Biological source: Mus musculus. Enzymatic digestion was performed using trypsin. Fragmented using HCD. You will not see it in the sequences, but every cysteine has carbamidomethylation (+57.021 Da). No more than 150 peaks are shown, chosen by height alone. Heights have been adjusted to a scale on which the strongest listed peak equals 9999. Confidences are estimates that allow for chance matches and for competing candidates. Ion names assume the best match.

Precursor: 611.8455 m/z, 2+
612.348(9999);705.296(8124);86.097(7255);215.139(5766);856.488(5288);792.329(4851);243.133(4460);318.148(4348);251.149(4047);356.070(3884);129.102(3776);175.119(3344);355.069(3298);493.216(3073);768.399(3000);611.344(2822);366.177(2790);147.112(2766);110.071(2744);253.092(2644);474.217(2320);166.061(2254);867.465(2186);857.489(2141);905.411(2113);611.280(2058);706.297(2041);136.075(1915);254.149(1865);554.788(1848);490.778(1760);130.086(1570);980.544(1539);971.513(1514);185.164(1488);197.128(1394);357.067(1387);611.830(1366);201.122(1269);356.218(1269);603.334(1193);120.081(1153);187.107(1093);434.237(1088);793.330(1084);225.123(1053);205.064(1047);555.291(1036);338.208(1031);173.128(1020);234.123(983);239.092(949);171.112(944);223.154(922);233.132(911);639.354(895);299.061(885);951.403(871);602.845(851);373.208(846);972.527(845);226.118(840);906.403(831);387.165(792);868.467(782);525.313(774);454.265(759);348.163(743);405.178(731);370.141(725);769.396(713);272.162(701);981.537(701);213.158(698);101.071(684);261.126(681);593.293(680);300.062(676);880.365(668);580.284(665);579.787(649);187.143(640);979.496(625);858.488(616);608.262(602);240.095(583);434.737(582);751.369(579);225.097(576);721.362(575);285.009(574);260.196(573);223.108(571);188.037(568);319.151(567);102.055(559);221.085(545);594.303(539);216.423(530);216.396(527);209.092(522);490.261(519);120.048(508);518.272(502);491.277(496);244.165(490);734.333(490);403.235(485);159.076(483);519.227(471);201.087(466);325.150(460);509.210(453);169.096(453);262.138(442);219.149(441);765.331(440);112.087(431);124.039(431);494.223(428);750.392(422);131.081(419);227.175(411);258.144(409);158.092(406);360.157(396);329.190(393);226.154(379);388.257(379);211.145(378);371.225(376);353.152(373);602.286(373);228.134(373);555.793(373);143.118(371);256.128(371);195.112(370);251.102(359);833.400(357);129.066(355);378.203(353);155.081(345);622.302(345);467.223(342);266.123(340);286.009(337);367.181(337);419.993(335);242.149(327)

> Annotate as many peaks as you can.
y1 +K (147.112), y2 +L (260.196), y3 +Q (388.257), y4 +H (525.313), y5 +N (639.354), y6 +E (768.399), y7 +V (867.465), y7++ (434.237), y8 +L (980.544), y8++ (490.778), b2 +EL (243.133), b3 +L (356.218), y1-H2O (129.102), y1-NH3 (130.086), y3-NH3 (371.225), y6-H2O (750.392), y6-NH3 (751.369), b2-H2O (225.123), b3-H2O (338.208), a1 (102.055), a2 (215.139), ENHQ internal (509.210), immonium L/I (86.097), immonium Q (101.071), immonium H (110.071), y7++ 13C (434.737), y8++ 13C (491.277), y6 13C (769.396), y7 13C (868.467)

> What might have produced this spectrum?
ELLVENHQLK
Match confidence: 0.99

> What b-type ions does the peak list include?
b2 and b3.